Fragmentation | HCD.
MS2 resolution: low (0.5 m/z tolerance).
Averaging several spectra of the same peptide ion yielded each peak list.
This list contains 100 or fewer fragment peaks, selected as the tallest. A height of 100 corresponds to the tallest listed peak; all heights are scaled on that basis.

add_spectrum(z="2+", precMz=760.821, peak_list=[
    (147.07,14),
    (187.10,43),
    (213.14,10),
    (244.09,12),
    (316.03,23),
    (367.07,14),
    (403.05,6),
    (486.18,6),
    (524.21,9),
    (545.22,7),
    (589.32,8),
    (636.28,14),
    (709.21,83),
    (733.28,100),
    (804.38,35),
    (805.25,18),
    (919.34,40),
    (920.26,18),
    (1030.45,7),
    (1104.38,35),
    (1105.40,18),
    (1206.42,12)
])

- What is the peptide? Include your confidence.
  DAETGQDAPSEDGTK [99%]

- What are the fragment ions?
  147.07 y1; 187.10 b2; 316.03 b3; 367.07 y7^2; 403.05 y4-NH3; 524.21 y10^2; 636.28 y6; 733.28 y7; 804.38 y8; 805.25 y8 13C; 919.34 y9; 920.26 y9 13C; 1030.45 y10-NH3; 1104.38 y11; 1105.40 y11 13C

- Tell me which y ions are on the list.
  y1, y6, y7, y8, y9, y10 and y11.

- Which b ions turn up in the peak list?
  b2 and b3.

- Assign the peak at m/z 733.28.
  At m/z 733.28 the ion is y7, which denotes the last 7 residues (PSEDGTK), charge 1+.